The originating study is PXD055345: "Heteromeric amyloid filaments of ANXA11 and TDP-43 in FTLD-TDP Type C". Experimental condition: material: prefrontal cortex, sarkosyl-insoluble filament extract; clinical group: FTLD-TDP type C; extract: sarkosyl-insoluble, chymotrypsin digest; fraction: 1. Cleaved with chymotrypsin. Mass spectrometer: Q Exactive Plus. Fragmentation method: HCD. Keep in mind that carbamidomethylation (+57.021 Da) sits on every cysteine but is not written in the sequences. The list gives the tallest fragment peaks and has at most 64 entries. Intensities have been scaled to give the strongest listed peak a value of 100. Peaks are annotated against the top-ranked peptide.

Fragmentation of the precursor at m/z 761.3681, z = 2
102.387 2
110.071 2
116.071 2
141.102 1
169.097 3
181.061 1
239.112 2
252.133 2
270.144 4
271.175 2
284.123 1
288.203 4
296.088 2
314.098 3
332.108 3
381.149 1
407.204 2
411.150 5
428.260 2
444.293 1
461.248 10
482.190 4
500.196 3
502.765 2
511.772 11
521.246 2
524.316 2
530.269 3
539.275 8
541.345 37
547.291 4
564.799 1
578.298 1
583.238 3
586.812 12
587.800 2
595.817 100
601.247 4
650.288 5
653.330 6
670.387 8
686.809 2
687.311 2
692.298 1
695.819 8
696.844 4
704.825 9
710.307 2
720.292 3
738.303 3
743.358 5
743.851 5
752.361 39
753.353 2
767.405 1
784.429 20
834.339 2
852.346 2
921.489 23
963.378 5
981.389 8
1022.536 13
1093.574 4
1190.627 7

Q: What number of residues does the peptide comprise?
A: It has 14 residues.

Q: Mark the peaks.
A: imm H = 110.071, int. PA-CO = 141.102, int. PA = 169.097, int. TH = 239.112, int. PAT-H2O = 252.133, int. PAT = 270.144, y2-NH3 = 271.175, int. DPA = 284.123, y2 = 288.203, b3-H2O = 314.098, b3 = 332.108, int. HNE = 381.149, int. PATH = 407.204, b4-H2O = 411.150, y4 = 444.293, y8^2 = 461.248, b5-H2O = 482.190, b5 = 500.196, y9-H2O^2 = 502.765, y9^2 = 511.772, int. PATHN = 521.246, y5-NH3 = 524.316, y5 = 541.345, y10^2 = 547.291, b6-H2O = 583.238, y11-H2O^2 = 586.812, y11^2 = 595.817, b6 = 601.247, int. PATHNE = 650.288, y12^2 = 653.330, y6 = 670.387, b13-H2O^2 = 686.809, b13-NH3^2 = 687.311, b13^2 = 695.819, y13^2 = 696.844, a7 = 710.307, b7-H2O = 720.292, b7 = 738.303, parent-H2O^2 = 752.361, y7-NH3 = 767.405, y7 = 784.429, b8-H2O = 834.339, b8 = 852.346, y8 = 921.489, b9-H2O = 963.378, b9 = 981.389, y9 = 1022.536, y10 = 1093.574, y11 = 1190.627

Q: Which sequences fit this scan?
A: ESDPATHNEPGVRL
Probability correct: 99%
Competing matches: none found

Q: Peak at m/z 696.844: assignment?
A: m/z 696.844 = y13^2; the last 13 residues (SDPATHNEPGVRL), charge 2+.